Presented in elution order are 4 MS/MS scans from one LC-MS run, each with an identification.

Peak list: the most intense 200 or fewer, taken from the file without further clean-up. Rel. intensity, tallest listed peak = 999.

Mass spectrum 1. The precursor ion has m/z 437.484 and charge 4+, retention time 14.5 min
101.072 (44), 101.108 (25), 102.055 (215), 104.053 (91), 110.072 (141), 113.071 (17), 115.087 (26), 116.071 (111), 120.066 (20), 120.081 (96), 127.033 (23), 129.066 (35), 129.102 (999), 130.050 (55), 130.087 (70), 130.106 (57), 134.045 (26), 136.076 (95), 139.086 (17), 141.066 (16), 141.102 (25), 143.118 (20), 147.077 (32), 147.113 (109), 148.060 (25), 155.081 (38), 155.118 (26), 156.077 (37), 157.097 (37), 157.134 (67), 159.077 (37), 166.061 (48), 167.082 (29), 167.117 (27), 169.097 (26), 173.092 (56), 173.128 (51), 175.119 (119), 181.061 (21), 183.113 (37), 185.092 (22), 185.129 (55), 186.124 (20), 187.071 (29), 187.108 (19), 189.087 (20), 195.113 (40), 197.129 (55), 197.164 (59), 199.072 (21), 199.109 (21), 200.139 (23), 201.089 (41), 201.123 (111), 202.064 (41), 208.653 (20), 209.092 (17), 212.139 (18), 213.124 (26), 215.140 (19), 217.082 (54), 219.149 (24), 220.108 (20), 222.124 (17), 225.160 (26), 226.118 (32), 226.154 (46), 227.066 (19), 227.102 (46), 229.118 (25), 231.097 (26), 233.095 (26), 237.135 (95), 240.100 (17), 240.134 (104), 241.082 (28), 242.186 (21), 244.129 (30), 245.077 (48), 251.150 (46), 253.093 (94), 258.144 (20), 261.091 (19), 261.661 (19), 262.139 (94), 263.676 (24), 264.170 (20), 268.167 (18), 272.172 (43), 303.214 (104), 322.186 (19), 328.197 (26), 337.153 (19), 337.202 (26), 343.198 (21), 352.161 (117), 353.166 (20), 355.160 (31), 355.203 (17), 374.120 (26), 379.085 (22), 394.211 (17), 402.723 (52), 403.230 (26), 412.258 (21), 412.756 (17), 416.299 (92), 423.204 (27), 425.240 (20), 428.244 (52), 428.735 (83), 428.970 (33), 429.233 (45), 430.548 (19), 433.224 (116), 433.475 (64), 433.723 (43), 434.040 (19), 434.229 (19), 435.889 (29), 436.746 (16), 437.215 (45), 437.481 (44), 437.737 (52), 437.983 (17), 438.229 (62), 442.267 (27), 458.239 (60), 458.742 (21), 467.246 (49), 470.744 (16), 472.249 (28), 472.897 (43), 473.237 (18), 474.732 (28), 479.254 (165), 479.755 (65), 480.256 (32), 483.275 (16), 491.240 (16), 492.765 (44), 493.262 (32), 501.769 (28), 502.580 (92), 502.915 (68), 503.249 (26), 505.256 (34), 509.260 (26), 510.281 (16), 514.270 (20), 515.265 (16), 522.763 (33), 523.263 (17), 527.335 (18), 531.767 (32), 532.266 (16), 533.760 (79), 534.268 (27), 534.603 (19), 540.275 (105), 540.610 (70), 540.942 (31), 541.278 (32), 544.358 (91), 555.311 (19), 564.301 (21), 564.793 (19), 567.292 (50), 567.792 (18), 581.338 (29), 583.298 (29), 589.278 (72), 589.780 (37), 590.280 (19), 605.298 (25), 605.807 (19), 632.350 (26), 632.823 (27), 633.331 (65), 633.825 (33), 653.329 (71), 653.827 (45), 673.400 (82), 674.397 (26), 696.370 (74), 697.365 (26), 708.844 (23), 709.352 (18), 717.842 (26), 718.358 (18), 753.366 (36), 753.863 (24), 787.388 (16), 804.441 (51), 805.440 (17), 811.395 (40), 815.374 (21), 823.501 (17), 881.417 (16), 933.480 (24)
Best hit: KLAEKDEEMEQIKR [0.99]
Formula: C73H127N21O26S
Peak identities: [(101.072, "immonium Q"), (101.108, "a1"), (102.055, "immonium E"), (104.053, "immonium M"), (175.119, "y1"), (200.139, "y3-NH3++"), (208.653, "y3++"), (213.124, "b4-NH3++"), (225.160, "b2-NH3"), (242.186, "b2"), (264.170, "y4-NH3++"), (303.214, "y2"), (328.197, "y5-H2O++"), (337.202, "y5++"), (343.198, "b6++"), (374.120, "int DEE"), (394.211, "y6-NH3++"), (402.723, "y6++"), (416.299, "y3"), (425.240, "b4-NH3"), (433.224, "prec-NH3++++"), (433.475, "prec-NH3++++ 13C"), (433.723, "prec-NH3++++ 13C2"), (437.481, "prec++++"), (442.267, "b4"), (458.239, "y7-H2O++"), (458.742, "y7-H2O++ 13C"), (467.246, "y7++"), (502.580, "y12+++"), (502.915, "y12+++ 13C"), (503.249, "y12+++ 13C2"), (522.763, "y8-H2O++"), (523.263, "y8-H2O++ 13C"), (527.335, "y4-NH3"), (531.767, "y8++"), (532.266, "y8++ 13C"), (540.275, "y13+++"), (540.610, "y13+++ 13C"), (540.942, "y13+++ 13C2"), (541.278, "y13+++ 13C3"), (544.358, "y4"), (589.278, "y9++"), (589.780, "y9++ 13C"), (590.280, "y9++ 13C2"), (653.329, "y10++"), (653.827, "y10++ 13C"), (673.400, "y5"), (708.844, "y11-H2O++"), (717.842, "y11++"), (753.366, "y12++"), (753.863, "y12++ 13C"), (804.441, "y6"), (805.440, "y6 13C"), (933.480, "y7")]

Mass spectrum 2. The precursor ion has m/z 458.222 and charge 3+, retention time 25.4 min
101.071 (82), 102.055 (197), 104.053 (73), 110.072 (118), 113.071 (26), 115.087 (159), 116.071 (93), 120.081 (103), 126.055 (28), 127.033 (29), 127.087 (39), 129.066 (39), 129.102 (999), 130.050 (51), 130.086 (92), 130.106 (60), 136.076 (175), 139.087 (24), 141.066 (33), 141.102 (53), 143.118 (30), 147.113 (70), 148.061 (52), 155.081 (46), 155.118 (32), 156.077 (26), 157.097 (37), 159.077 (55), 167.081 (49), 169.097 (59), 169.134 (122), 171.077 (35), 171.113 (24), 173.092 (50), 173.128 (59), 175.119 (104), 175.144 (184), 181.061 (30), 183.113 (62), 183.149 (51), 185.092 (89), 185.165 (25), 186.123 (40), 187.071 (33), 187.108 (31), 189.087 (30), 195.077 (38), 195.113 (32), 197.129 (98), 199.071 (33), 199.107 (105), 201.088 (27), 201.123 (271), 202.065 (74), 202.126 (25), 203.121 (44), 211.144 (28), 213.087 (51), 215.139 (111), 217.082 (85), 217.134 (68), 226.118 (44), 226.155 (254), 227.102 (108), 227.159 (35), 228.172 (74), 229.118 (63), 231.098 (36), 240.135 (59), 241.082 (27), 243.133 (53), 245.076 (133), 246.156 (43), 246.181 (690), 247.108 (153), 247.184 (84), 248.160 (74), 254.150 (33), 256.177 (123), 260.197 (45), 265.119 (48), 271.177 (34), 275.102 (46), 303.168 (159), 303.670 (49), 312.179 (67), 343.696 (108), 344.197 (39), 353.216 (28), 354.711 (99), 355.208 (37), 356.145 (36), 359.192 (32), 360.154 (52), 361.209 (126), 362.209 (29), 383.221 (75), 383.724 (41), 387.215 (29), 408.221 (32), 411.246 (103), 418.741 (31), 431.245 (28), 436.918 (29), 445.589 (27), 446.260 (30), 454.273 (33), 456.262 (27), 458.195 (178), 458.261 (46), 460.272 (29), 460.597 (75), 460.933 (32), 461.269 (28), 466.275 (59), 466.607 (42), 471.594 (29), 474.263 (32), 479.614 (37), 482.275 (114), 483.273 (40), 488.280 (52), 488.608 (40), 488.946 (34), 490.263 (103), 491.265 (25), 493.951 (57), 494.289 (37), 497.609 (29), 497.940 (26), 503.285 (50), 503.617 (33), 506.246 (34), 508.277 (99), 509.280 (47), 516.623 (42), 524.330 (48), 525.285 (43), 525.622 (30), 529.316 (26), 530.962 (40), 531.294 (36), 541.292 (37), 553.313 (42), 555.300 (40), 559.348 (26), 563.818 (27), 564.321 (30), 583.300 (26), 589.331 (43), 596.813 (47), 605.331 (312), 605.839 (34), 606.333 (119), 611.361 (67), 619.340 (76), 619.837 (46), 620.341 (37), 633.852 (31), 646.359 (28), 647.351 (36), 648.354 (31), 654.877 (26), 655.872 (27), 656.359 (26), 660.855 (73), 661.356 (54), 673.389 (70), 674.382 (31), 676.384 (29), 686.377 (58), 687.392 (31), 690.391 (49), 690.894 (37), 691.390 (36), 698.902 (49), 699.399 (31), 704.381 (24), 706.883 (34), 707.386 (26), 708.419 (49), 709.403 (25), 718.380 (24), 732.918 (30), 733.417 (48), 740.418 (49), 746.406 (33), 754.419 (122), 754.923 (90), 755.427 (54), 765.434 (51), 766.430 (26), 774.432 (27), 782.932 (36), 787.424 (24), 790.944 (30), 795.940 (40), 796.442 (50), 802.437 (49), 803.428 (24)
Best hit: EYDEAGPSIVHR [0.90]
Formula: C59H89N17O21
Peak identities: [(102.055, "a1"), (110.072, "immonium H"), (136.076, "immonium Y"), (175.119, "y1"), (265.119, "a2"), (275.102, "b2-H2O"), (312.179, "y2"), (354.711, "y6++"), (383.221, "y7++"), (383.724, "y7++ 13C"), (411.246, "y3"), (418.741, "y8++"), (524.330, "y4"), (611.361, "y5"), (708.419, "y6"), (765.434, "y7")]

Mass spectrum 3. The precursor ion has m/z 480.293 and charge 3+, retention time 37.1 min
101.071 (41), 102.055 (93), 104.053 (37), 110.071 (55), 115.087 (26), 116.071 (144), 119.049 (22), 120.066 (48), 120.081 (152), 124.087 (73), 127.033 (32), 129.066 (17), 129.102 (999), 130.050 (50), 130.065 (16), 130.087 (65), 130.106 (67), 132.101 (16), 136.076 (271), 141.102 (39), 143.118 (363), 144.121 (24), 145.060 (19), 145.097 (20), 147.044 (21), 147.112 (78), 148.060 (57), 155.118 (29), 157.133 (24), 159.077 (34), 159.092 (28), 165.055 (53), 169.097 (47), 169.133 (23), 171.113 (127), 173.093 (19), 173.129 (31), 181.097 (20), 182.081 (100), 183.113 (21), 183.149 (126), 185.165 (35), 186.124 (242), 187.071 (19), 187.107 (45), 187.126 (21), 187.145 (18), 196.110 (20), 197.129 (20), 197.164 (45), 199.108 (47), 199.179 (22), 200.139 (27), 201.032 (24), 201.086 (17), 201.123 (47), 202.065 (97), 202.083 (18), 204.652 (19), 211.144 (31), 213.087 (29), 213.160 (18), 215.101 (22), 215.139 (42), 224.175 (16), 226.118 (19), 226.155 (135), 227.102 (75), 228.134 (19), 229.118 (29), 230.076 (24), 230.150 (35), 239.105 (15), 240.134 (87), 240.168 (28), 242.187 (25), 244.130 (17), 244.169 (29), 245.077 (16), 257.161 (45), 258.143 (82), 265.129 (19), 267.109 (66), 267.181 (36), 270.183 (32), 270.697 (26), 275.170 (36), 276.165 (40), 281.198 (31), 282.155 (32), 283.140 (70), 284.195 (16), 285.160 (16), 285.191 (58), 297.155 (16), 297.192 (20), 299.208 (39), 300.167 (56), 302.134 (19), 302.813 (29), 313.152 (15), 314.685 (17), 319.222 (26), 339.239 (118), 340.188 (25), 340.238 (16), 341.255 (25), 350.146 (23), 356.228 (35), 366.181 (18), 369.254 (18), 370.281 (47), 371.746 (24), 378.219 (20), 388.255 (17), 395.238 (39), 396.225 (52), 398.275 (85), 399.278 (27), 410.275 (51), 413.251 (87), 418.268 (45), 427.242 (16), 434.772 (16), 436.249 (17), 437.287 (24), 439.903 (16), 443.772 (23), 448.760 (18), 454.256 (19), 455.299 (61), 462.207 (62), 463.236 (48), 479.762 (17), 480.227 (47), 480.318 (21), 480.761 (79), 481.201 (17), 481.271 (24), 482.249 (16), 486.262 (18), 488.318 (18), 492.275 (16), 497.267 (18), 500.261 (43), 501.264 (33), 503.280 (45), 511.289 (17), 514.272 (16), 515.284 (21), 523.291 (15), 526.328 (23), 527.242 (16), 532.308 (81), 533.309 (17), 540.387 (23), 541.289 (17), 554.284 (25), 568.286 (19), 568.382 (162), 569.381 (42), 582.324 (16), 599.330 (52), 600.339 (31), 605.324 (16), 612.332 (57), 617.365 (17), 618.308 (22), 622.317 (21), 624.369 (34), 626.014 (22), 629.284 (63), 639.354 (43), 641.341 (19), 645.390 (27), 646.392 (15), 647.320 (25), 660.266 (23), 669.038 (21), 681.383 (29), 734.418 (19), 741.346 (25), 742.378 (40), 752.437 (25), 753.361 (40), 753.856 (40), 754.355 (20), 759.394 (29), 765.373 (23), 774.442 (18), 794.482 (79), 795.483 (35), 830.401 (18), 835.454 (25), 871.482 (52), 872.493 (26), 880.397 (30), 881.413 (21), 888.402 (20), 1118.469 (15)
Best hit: AVGKVIPELNGKLT [0.99]
Formula: C65H115N17O19
Peak identities: [(102.055, "y1-H2O"), (120.066, "y1"), (143.118, "a2"), (144.121, "a2 13C"), (171.113, "b2"), (200.139, "a3"), (201.123, "y4-NH3++"), (215.139, "y2-H2O"), (228.134, "b3"), (258.143, "y5-NH3++"), (314.685, "y6-NH3++"), (356.228, "b4"), (418.268, "y4"), (427.242, "y8-H2O++"), (436.249, "y8++"), (437.287, "b5-H2O"), (455.299, "b5"), (515.284, "y5-NH3"), (532.308, "y5"), (533.309, "y5 13C"), (540.387, "a6"), (568.382, "b6"), (569.381, "b6 13C"), (645.390, "y6"), (646.392, "y6 13C"), (774.442, "y7"), (794.482, "b8"), (795.483, "b8 13C"), (871.482, "y8"), (872.493, "y8 13C")]

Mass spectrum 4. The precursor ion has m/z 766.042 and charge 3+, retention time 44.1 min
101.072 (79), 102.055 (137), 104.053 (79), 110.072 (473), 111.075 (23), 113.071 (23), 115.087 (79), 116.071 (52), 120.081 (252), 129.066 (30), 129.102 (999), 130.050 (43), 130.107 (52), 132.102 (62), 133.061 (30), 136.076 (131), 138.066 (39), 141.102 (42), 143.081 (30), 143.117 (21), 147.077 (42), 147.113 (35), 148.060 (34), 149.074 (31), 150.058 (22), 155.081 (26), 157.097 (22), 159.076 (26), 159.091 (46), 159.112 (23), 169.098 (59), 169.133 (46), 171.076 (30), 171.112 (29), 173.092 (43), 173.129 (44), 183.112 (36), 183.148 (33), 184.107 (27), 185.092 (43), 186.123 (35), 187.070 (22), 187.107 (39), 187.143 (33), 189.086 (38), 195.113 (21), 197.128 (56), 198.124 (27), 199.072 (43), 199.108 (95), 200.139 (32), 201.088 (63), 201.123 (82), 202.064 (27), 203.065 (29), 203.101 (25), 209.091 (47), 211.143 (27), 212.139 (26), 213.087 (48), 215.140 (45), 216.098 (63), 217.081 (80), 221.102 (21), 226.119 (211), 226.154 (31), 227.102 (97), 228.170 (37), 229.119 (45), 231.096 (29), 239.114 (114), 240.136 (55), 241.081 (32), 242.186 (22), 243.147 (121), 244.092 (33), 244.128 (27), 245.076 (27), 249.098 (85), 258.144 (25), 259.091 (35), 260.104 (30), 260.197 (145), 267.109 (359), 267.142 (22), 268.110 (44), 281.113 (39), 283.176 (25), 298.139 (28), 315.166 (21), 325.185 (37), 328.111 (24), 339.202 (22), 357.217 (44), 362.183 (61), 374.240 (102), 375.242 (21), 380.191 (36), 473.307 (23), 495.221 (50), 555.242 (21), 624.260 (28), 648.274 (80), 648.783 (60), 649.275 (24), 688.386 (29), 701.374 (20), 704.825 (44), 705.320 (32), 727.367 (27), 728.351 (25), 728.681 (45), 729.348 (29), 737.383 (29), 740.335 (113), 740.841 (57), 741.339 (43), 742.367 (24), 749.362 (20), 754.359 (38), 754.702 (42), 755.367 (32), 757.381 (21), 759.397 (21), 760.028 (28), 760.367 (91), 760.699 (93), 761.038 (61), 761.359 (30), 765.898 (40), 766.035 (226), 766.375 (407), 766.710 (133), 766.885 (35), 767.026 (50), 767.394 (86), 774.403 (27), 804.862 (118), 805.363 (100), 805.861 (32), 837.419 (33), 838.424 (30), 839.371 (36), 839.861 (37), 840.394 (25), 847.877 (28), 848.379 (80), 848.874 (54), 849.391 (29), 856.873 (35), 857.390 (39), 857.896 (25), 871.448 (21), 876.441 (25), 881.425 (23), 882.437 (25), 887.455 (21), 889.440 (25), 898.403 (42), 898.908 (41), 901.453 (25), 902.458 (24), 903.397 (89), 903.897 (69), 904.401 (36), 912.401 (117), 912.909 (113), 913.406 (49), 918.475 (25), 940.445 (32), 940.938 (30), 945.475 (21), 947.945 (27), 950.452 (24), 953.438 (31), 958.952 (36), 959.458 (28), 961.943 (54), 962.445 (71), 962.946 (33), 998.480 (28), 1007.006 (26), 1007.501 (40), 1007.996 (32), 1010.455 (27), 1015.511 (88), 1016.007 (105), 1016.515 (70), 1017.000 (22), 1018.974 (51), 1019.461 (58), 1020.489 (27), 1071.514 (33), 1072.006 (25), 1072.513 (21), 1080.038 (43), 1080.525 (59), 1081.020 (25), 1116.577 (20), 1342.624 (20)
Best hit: HELDEAEERADIAESQVNKL [0.99]
Formula: C95H154N28O38
Peak identities: [(101.072, "immonium Q"), (102.055, "immonium E"), (110.072, "immonium H"), (111.075, "immonium H 13C"), (132.102, "y1"), (239.114, "a2"), (242.186, "y2-H2O"), (249.098, "b2-H2O"), (260.197, "y2"), (267.109, "b2"), (268.110, "b2 13C"), (315.166, "int SQV"), (357.217, "y3-NH3"), (362.183, "b3-H2O"), (374.240, "y3"), (375.242, "y3 13C"), (380.191, "b3"), (473.307, "y4"), (495.221, "b4"), (555.242, "b9++"), (624.260, "b5"), (648.274, "b11++"), (688.386, "y6"), (704.825, "b12++"), (705.320, "b12++ 13C"), (740.335, "b13++"), (740.841, "b13++ 13C"), (741.339, "b13++ 13C2"), (760.028, "prec-H2O+++"), (760.367, "prec-NH3+++"), (760.699, "prec-NH3+++ 13C"), (761.038, "prec-NH3+++ 13C2"), (766.035, "prec+++"), (766.375, "prec+++ 13C"), (766.710, "prec+++ 13C2"), (804.862, "b14++"), (805.363, "b14++ 13C"), (805.861, "b14++ 13C2"), (839.371, "b15-H2O++"), (839.861, "b15-NH3++"), (848.379, "b15++"), (848.874, "b15++ 13C"), (871.448, "y8-NH3"), (901.453, "y16++"), (903.397, "b16-H2O++"), (903.897, "b16-H2O++ 13C"), (904.401, "b16-H2O++ 13C2"), (912.401, "b16++"), (912.909, "b16++ 13C"), (913.406, "b16++ 13C2"), (950.452, "y17-NH3++"), (953.438, "b17-NH3++"), (958.952, "y17++"), (959.458, "y17++ 13C"), (961.943, "b17++"), (962.445, "b17++ 13C"), (962.946, "b17++ 13C2"), (1007.006, "y18-NH3++"), (1007.501, "y18-NH3++ 13C"), (1007.996, "y18-NH3++ 13C2"), (1010.455, "b18-NH3++"), (1015.511, "y18++"), (1016.007, "y18++ 13C"), (1016.515, "y18++ 13C2"), (1018.974, "b18++"), (1071.514, "y19-NH3++"), (1080.038, "y19++"), (1116.577, "y10")]

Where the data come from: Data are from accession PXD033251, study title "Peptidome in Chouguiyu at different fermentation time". The sample was taken from Siniperca chuatsi. Fish homogenised in 0.01 M HCl, ethanol precipitation of protein, desalting, lyophilisation, Oasis HLB and MCX cleanup; Easy-nLC 1200 C18 90 min gradient, Q Exactive HF-X positive mode, m/z 350-1500, data-dependent top-20 MS/MS. Conditions of this sample: material: fermented fish (Chouguiyu); treatment: spontaneous fermentation; time: 8 days fermentation; extract: peptide extract (0.01 M HCl, ethanol deproteinised). No protease was used to prepare these peptides. Fragmentation type: HCD.